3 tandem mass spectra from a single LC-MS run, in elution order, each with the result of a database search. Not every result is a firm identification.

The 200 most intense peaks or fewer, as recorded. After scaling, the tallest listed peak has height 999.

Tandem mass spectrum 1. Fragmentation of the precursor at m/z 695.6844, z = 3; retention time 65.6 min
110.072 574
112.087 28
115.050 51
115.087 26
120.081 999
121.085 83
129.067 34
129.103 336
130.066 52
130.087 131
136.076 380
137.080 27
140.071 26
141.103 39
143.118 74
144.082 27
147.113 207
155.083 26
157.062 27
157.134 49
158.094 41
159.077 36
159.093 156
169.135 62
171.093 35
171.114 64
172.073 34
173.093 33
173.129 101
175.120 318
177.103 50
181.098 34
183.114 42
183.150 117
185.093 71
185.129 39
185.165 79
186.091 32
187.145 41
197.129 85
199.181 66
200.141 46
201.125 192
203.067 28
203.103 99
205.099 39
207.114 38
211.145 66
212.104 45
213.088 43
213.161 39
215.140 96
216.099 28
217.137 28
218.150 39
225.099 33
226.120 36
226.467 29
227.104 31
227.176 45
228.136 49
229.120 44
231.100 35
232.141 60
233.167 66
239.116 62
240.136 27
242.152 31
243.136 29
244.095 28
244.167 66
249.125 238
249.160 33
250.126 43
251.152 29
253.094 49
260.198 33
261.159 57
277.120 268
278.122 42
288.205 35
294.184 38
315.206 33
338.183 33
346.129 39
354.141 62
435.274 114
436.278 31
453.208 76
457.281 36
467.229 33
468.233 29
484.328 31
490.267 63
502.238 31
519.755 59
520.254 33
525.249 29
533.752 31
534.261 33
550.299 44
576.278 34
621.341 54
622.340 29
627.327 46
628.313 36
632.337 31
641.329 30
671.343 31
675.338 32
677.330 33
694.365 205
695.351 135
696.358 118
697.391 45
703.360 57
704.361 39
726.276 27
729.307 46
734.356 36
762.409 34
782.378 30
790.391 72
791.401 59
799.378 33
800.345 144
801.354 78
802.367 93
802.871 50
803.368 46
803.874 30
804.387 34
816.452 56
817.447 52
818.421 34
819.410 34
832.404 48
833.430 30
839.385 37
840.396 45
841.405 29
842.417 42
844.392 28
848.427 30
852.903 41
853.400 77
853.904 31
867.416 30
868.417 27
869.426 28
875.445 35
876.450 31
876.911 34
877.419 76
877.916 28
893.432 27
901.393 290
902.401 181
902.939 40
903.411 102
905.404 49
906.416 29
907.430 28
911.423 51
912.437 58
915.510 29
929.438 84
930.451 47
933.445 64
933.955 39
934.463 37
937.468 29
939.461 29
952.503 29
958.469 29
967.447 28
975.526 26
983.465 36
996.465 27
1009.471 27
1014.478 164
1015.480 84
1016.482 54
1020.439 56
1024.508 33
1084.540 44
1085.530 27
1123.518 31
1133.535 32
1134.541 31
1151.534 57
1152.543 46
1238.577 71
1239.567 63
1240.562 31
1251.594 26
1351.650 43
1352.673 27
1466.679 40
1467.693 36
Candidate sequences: unassigned

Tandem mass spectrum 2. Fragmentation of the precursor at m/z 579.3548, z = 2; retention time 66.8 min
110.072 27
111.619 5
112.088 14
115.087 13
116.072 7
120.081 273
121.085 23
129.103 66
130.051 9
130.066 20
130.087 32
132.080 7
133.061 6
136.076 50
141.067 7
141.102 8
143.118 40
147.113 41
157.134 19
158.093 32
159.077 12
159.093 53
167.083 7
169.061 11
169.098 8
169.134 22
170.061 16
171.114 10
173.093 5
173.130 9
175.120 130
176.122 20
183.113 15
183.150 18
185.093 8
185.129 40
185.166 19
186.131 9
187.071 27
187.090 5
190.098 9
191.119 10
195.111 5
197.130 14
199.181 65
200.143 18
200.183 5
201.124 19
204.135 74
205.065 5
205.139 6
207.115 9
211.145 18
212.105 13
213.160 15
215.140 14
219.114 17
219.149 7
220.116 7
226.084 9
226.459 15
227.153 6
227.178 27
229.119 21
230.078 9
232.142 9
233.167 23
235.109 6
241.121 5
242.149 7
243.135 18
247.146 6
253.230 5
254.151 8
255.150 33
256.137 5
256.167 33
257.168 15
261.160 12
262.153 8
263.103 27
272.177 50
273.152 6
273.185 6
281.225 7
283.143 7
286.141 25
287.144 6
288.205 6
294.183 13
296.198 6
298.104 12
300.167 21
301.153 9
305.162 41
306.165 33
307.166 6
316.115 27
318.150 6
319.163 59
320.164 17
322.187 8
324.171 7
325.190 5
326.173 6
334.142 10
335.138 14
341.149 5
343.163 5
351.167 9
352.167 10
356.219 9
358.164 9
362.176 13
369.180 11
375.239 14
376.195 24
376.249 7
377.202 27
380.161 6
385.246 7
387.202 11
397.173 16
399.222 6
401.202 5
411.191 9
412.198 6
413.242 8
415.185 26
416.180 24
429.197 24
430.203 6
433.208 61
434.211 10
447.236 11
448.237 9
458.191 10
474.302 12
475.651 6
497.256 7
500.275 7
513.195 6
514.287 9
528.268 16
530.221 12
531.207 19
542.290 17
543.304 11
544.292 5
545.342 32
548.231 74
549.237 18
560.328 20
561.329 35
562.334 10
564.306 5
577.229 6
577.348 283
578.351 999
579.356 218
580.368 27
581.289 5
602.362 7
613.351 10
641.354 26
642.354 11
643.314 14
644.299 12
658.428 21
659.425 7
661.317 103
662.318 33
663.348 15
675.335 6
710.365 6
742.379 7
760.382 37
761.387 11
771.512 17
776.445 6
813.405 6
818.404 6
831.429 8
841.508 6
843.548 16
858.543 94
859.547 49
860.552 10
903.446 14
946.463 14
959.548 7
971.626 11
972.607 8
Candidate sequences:
* WLSLIAVVTR, probability 0.98
Precursor mass error: -1.5 ppm
Fragment annotation: 175.120: y1; 375.239: y3; 474.302: y4; 545.342: y5; 658.428: y6; 771.512: y7; 858.543: y8; 971.626: y9; 300.167: b2; 387.202: b3; 158.093: y1-NH3; 841.508: y8-NH3; 272.177: a2; 579.356: precursor 2+; 112.088: imm R-NH3; 159.093: imm W; 176.122: y1 isotope; 859.547: y8 isotope; 860.552: y8 2nd isotope

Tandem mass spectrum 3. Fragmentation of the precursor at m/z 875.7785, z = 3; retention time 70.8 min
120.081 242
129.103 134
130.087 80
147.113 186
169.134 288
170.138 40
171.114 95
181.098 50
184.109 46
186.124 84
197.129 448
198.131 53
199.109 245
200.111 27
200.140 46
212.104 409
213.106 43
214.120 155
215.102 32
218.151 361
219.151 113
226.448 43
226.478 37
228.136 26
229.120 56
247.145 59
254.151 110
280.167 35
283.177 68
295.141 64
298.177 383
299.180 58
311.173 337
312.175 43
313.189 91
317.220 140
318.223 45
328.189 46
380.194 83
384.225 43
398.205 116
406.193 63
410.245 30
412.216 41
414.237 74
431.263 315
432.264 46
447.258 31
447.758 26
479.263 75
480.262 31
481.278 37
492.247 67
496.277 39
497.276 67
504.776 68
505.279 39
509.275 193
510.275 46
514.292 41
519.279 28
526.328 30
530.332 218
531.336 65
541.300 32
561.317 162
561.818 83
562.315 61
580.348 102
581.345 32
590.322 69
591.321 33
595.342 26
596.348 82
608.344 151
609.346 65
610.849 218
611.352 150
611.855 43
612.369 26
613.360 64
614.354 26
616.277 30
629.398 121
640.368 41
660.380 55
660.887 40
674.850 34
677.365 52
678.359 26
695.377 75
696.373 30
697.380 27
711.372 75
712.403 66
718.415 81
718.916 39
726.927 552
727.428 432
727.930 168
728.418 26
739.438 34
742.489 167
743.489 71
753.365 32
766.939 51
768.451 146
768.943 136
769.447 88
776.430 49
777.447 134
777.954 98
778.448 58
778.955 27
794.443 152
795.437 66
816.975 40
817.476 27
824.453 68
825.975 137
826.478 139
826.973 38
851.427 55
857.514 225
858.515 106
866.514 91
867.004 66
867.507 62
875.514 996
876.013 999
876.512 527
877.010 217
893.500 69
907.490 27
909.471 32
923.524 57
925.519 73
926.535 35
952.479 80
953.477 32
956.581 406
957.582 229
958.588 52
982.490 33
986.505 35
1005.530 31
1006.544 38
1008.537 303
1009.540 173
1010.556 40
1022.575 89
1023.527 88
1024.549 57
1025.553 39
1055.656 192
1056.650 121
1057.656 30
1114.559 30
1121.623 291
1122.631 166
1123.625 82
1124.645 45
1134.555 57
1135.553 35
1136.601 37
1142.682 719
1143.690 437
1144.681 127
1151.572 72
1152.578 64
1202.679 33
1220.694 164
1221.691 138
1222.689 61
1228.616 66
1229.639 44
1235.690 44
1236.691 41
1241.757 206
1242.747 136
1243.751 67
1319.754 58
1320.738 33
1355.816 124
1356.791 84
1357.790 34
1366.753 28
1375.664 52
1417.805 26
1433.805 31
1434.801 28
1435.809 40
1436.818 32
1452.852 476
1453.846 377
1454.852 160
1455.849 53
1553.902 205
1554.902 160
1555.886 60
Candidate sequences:
* VFTQPHYLQNFVQATFNALGSDK, probability 0.90
Precursor mass error: +4.3 ppm
Fragment annotation: 147.113: y1; 406.193: y4; 519.279: y5; 590.322: y6; 851.427: y8; 952.479: y9; 1151.572: y11; 247.145: b2; 986.505: b8; 1114.559: b9; 1228.616: b10; 129.103: y1-H2O; 130.087: y1-NH3; 1134.555: y11-NH3; 219.151: a2; 120.081: imm F; 591.321: y6 isotope; 953.477: y9 isotope; 1135.553: y11-NH3 isotope; 1152.578: y11 isotope
Looks chimeric with: VPTPNVSVVDLVVNVAK, charge 2, m/z 875.51; its peaks: 197.129: b2; 218.151: y2; 298.177: b3; 317.220: y3; 431.263: y4; 509.275: b5; 530.332: y5; 608.344: b6; 629.398: y6; 695.377: b7; 742.489: y7; 794.443: b8; 857.514: y8; 956.581: y9; 1008.537: b10; 1055.656: y10; 1121.623: b11; 1142.682: y11; 1220.694: b12; 1241.757: y12; 1319.754: b13; 1433.805: b14; 1452.852: y14; 1553.902: y15

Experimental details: Proteolytic enzyme: trypsin. MS/MS fragmentation: HCD.